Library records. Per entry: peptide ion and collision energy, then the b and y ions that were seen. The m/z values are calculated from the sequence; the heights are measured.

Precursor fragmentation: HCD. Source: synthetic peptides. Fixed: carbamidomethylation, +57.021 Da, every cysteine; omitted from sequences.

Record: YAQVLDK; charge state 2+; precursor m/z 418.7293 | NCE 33
147.113 500 y1
235.108 310 b2
262.140 999 y2
363.166 160 b3
375.224 979 y3
462.235 20 b4
474.292 519 y4
602.351 330 y5
673.388 709 y6

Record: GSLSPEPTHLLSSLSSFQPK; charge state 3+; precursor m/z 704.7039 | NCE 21
145.061 12 b2
244.166 49 y2
258.145 73 b3
345.177 280 b4
519.293 24 y4
566.803 37 b11++
571.272 12 b6
606.325 49 y5
610.320 24 b12++
653.836 37 b13++
693.357 219 y6
710.378 49 b14++
753.894 24 b15++
771.420 110 y14++
806.441 37 y7
835.941 24 y15++
884.467 999 y16++
893.473 24 y8
927.983 341 y17++
934.973 24 b18++
980.505 85 y9
984.525 24 y18++
1093.589 12 y10
1132.600 12 b11

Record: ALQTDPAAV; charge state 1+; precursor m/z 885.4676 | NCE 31
185.128 180 b2
189.123 80 y2
260.160 60 y3
313.187 300 b3
357.213 999 y4
414.235 90 b4
472.240 70 y5
529.262 160 b5
573.288 20 y6
626.314 30 b6
697.352 100 b7
701.346 10 y7
768.389 120 b8

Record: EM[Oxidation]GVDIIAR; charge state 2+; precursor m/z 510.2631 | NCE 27
175.119 90 y1
246.156 270 y2
277.085 100 b2
334.107 20 b3
359.240 380 y3
433.175 10 b4
445.742 60 y8++
472.324 260 y4
587.351 999 y5
686.420 90 y6
743.441 879 y7

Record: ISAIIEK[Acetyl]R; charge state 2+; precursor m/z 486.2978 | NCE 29
175.119 60 y1
201.123 240 b2
272.160 260 b3
294.179 50 y4++
345.224 170 y2
350.721 50 y5++
385.245 110 b4
386.240 20 y6++
474.267 350 y3
587.351 999 y4
700.435 440 y5
771.472 769 y6
858.504 799 y7

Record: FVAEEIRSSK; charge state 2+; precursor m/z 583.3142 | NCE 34
147.113 40 y1
247.144 280 b2
318.181 40 b3
424.727 20 y7++
460.246 160 y8++
477.278 30 y4
509.780 90 y9++
590.362 110 y5
719.405 140 y6
848.447 200 y7
919.484 999 y8
1018.553 70 y9
1019.516 40 b9

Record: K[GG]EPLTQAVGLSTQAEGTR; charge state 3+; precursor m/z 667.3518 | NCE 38
175.119 160 y1
276.167 30 y2
333.188 480 y3
342.190 50 b5++
372.188 240 b2
406.219 90 b6++
441.738 90 b7++
462.231 160 y4
469.241 30 b3
533.268 430 y5
582.325 220 b4
661.326 280 y6
683.372 160 b5
762.374 420 y7
811.431 190 b6
849.406 879 y8
882.468 350 b7
962.490 200 y9
981.536 40 b8
1019.512 999 y10
1038.558 110 b9
1118.580 160 y11
1189.617 80 y12

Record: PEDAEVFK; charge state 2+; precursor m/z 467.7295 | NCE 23
147.113 300 y1
227.103 480 b2
294.181 310 y2
342.130 170 b3
393.250 160 y3
413.167 80 b4
522.292 60 y4
542.209 230 b5
593.329 140 y5
641.278 270 b6
708.356 999 y6
788.346 140 b7
837.399 689 y7

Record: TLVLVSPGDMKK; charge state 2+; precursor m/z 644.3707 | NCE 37
147.113 230 y1
215.139 999 b2
275.208 110 y2
314.207 440 b3
406.248 210 y3
427.292 70 b4
521.275 30 y4
578.297 40 y5
675.349 579 y6
762.381 480 y7
861.450 280 y8
974.534 210 y9
1073.602 120 y10

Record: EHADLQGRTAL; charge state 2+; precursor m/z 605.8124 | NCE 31
267.109 569 b2
338.146 150 b3
453.173 50 b4
517.309 230 y5
540.265 50 b10++
541.291 280 y10++
645.368 250 y6
758.452 330 y7
873.479 470 y8
944.516 999 y9

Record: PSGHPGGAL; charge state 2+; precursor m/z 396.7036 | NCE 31
132.102 410 y1
185.092 70 b2
203.139 120 y2
238.616 30 b5++
242.114 40 b3
260.160 30 y3
267.127 280 b6++
295.638 719 b7++
331.156 140 b8++
379.172 629 b4
414.235 999 y5
476.225 20 b5
551.294 60 y6
590.268 180 b7
608.315 70 y7
661.305 180 b8
695.347 500 y8

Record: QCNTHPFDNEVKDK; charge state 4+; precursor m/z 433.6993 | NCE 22
147.113 90 y1
245.155 250 y4++
262.140 50 y2
289.096 20 b2
321.127 110 b5++
364.517 639 y9+++
366.698 150 y6++
390.235 150 y3
410.203 180 y10+++
424.211 20 y7++
443.886 290 y11+++
481.900 999 y12+++
489.303 100 y4
497.746 40 y8++
500.701 60 b8++
529.228 110 b13+++
535.244 230 y13+++
546.272 789 y9++
557.722 50 b9++
614.801 90 y10++
618.346 20 y5
622.243 70 b10++
641.246 100 b5
665.325 20 y11++
722.347 20 y12++
847.416 20 y7

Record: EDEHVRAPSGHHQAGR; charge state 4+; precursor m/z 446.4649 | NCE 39
175.119 330 y1
232.140 110 y2
245.077 40 b2
284.651 629 y5++
303.178 659 y3
353.181 160 y6++
391.871 30 y11+++
424.894 50 y12+++
425.207 110 y8++
431.236 999 y4
470.580 80 y13+++
473.734 110 y9++
509.252 30 y10++
568.295 549 y5
587.303 50 y11++
636.837 70 y12++
705.367 250 y13++
849.407 40 y8
946.460 50 y9
1078.491 50 b10

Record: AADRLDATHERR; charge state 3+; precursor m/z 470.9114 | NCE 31
143.081 20 b2
166.114 270 y2++
175.119 200 y1
299.164 40 y4++
321.664 10 b6++
331.220 50 y2
349.688 30 y5++
385.207 999 y6++
414.210 30 b4
442.720 30 y7++
460.263 40 y3
476.236 20 b9++
499.262 60 y8++
540.757 50 b10++
618.808 120 b11++
642.321 350 b6
713.358 50 b7
814.405 30 b8
1080.507 40 b10